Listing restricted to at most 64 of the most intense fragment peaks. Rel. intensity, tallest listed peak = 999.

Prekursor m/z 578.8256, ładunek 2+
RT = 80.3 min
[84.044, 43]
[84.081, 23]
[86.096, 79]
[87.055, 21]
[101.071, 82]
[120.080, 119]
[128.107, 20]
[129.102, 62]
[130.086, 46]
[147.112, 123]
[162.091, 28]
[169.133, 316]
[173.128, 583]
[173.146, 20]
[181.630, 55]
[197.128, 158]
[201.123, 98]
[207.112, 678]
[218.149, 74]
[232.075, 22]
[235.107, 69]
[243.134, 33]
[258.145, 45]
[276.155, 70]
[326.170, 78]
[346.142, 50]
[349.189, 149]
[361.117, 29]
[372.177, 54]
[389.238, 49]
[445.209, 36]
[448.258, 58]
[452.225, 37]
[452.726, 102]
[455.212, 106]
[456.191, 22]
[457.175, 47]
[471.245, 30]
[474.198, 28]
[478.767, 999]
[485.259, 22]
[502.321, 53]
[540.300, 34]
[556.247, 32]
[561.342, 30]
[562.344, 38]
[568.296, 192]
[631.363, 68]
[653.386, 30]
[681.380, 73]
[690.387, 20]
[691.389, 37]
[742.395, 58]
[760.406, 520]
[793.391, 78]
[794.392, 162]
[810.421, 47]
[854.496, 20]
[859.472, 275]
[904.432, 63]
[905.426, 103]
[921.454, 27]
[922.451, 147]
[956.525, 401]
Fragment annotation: imm E-H2O = 84.044, imm K-NH3 = 84.081, imm L/I = 86.096, y1-H2O = 129.102, y1-NH3 = 130.086, y1 = 147.112, internal PV-CO = 169.133, a2 = 173.128, internal PV = 197.128, b2 = 201.123, internal EL = 243.134, y2-H2O = 258.145, y2 = 276.155, internal PVE = 326.170, internal EEL = 372.177, y3 = 389.238, internal PVEE = 455.212, internal VEEL = 471.245, y8^2+ = 478.767, internal EELI = 485.259, y4 = 502.321, internal PVEEL = 568.296, y5 = 631.363, internal PVEELI = 681.380, y6-H2O = 742.395, y6 = 760.406, y7 = 859.472, y8 = 956.525
Peptide matches:
1) SIPVEELIEK | firm
Monoisotopic mass: 1155.6387 Da
Explained intensity: 64%
Neutral mass: 1155.637 Da
Cleavage: one end was not made by the enzyme

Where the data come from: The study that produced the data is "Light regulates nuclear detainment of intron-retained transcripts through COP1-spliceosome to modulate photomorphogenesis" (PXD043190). Sample organism: Arabidopsis thaliana. Sample details: genotype: DCS2 overexpression (YFP tag); treatment: immunoprecipitation bait DCS2 (YFP tag). The digestion used trypsin. MS instrument: Orbitrap Fusion | fragmentation: HCD.